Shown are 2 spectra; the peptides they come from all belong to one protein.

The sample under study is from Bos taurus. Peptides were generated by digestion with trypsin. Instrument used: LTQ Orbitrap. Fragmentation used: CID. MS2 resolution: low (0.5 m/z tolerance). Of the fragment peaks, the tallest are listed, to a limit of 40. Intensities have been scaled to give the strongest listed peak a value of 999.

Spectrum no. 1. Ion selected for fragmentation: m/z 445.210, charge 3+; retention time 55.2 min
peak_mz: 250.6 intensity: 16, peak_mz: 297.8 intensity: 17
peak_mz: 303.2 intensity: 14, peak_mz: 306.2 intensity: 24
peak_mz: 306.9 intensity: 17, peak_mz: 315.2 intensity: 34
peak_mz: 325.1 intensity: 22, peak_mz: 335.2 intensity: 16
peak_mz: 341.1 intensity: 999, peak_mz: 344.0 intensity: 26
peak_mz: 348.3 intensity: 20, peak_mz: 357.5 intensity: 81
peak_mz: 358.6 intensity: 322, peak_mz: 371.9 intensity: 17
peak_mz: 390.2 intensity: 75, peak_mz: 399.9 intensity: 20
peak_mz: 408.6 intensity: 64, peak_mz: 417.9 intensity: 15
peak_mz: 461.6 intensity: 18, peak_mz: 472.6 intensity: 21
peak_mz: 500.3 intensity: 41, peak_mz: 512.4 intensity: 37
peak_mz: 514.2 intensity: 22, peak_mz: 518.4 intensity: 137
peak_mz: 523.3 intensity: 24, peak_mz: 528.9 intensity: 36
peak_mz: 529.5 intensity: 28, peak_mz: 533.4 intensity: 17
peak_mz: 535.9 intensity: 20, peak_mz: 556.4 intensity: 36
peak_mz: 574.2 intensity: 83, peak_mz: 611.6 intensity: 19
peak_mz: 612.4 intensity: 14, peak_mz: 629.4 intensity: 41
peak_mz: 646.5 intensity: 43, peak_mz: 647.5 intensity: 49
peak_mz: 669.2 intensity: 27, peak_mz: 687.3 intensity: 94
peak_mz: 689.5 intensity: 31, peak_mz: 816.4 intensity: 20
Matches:
#1 HFSDSLEQTNR (near certain)
Peak annotations: 518.4: y4+, 687.3: b6+, 574.2: b5+, 390.2: y3+, 408.6: b7++, 647.5: y5+, 500.3: y4-H2O+, 523.3: b9++, 816.4: b7+

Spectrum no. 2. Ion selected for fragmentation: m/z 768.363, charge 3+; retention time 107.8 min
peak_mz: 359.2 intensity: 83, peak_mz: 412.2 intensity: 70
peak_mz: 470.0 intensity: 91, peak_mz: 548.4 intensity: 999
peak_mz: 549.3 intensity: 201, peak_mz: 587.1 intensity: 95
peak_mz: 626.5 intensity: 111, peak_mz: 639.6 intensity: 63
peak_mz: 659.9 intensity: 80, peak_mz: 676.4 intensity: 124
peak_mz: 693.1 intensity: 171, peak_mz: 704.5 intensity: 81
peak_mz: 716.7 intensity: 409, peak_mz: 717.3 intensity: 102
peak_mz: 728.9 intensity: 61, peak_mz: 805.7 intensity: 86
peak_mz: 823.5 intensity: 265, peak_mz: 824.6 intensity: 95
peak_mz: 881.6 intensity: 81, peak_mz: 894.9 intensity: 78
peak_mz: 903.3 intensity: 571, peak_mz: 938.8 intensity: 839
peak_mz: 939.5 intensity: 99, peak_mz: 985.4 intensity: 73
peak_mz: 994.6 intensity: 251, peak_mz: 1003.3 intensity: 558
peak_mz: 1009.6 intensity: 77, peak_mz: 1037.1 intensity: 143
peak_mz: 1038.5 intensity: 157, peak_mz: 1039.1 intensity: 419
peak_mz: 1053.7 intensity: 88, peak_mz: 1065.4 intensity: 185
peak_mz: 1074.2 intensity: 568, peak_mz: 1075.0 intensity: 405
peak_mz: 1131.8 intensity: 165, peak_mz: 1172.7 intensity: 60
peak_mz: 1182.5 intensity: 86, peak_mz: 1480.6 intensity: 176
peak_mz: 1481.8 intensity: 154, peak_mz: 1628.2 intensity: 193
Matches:
#1 GVAAEASMREEYADFKPFER (near certain)
Peak annotations: 548.4: y4+, 938.8: y15++, 903.3: y14++, 1074.2: y18++, 1003.3: y16++, 716.7: y18+++, 823.5: y6+, 549.3: y4+ M+1, 1065.4: b19++ or y18-H2O++, 1480.6: b14+, 693.1: y17+++, 1131.8: b11+, 1038.5: y17++, 676.4: y5+, 717.3: b8+, 824.6: y6+ M+1, 587.1: y9++, 470.0: y7++, 805.7: b15-H2O++ or y6-H2O+, 359.2: b8++, 1009.6: y8+, 985.4: b10-NH3+, 412.2: y6++, 1172.7: y9+

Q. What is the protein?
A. Reticulon (RTN4, F1N405).

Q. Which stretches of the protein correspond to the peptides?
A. GVAAEASMREEYADFKPFER (381-400), HFSDSLEQTNR (433-443).

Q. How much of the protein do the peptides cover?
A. In residues: 31 of 1230, or 3%.